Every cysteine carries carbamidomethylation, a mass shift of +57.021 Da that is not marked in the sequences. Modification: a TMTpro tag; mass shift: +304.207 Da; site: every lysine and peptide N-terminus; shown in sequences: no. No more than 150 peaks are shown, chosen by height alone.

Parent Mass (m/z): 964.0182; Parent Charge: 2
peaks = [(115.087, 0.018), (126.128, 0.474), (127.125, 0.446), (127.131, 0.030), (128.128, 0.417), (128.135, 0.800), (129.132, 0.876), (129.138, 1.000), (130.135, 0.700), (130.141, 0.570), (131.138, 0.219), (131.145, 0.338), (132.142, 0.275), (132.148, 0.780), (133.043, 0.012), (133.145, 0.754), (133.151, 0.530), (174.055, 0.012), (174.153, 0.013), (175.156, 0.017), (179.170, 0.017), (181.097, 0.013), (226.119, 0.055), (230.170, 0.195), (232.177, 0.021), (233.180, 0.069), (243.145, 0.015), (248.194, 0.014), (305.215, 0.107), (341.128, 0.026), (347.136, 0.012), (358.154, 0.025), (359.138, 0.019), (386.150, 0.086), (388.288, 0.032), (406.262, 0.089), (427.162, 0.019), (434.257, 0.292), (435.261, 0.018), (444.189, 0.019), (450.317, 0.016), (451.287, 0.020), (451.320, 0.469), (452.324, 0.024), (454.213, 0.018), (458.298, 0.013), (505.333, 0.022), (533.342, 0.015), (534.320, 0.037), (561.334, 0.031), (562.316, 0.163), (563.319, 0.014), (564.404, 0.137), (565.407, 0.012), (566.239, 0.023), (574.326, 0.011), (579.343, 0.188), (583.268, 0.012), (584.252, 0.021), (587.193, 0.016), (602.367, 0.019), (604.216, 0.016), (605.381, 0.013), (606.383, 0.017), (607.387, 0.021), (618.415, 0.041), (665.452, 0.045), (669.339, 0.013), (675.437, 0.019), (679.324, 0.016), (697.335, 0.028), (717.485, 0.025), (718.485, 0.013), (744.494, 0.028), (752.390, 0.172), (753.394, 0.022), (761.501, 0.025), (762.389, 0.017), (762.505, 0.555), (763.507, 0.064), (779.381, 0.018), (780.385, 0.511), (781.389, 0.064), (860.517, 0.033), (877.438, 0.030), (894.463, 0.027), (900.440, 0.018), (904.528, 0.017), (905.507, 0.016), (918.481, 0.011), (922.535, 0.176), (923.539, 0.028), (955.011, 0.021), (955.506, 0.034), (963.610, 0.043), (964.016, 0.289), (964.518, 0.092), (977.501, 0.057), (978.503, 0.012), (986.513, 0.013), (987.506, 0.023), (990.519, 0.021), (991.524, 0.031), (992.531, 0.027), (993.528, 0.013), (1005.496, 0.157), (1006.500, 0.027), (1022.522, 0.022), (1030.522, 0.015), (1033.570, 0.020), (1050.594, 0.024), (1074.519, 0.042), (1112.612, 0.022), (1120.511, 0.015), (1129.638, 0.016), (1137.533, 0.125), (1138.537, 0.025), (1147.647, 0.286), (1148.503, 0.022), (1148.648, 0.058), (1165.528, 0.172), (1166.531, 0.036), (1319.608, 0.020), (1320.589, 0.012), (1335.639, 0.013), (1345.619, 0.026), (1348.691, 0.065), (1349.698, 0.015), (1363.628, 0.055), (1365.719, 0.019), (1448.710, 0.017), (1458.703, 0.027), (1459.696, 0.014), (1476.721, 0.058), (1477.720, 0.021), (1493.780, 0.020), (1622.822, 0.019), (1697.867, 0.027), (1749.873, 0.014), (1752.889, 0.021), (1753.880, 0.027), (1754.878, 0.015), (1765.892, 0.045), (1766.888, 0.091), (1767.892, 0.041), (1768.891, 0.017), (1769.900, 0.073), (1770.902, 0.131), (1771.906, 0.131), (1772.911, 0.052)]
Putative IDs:
#1 EQW(+31.99)PQCPTIK - fairly confident
PTMs: dioxidation on W3
Error: +2.7 ppm
Intensity explained: 86%
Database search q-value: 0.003
Protein match: Cathepsin B (CTSB, P07858)
Position in protein: 88-97
Assigned peaks: 126.128: tag reporter, 127.125: tag reporter, 127.131: tag reporter, 128.128: tag reporter, 128.135: tag reporter, 129.132: tag reporter, 129.138: tag reporter, 130.135: tag reporter, 130.141: tag reporter, 131.138: tag reporter, 131.145: tag reporter, 132.142: tag reporter, 132.148: tag reporter, 133.043: immonium C(cam), 133.145: tag reporter, 133.151: tag reporter, 226.119: internal-PQ, 305.215: whole tag, 341.128: internal-CPT-H2O, 347.136: internal-QW(+31.99), 359.138: internal-CPT, 386.150: internal-PQC, 406.262: a1, 434.257: b1, 435.261: b1 13C, 444.189: internal-QW(+31.99)P, 451.320: y1, 452.324: y1 13C, 534.320: a2, 562.316: b2, 563.319: b2 13C, 564.404: y2, 565.407: y2 13C, 574.326: y7^2+, 584.252: internal-PQCPT, 604.216: internal-W(+31.99)PQC, 665.452: y3, 697.335: internal-PQCPTI, 744.494: y4-H2O, 752.390: a3, 753.394: a3 13C, 762.505: y4, 763.507: y4 13C, 780.385: b3, 781.389: b3 13C, 877.438: b4, 904.528: y5-H2O, 905.507: y5-NH3, 922.535: y5, 923.539: y5 13C, 955.011: p-H2O^2+, 955.506: p-NH3^2+, 964.016: p^2+, 964.518: p^2+ 13C, 977.501: a5, 978.503: a5 13C, 1005.496: b5, 1006.500: b5 13C, 1033.570: y6-NH3, 1050.594: y6, 1129.638: y7-H2O, 1137.533: a6, 1138.537: a6 13C, 1147.647: y7, 1148.503: b6-NH3, 1148.648: y7 13C, 1165.528: b6, 1166.531: b6 13C, 1335.639: a8, 1345.619: b8-H2O, 1348.691: y8-NH3, 1349.698: y8-NH3 13C, 1363.628: b8, 1365.719: y8, 1448.710: a9, 1458.703: b9-H2O, 1459.696: b9-H2O 13C, 1476.721: b9, 1477.720: b9 13C, 1493.780: y9

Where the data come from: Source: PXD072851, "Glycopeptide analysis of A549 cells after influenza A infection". Host proteins cross-linked to influenza A haemagglutinin were knocked down by siRNA in A549 cells, and the effect on the host proteome and on haemagglutinin glycosylation after infection was measured. Full proteome and glycopeptide-enriched samples were TMT-labelled, pooled and pre-fractionated before LC-MS/MS; these runs are full-proteome fractions of one TMT set. The peptides result from digestion with trypsin. Fragmentation = HCD.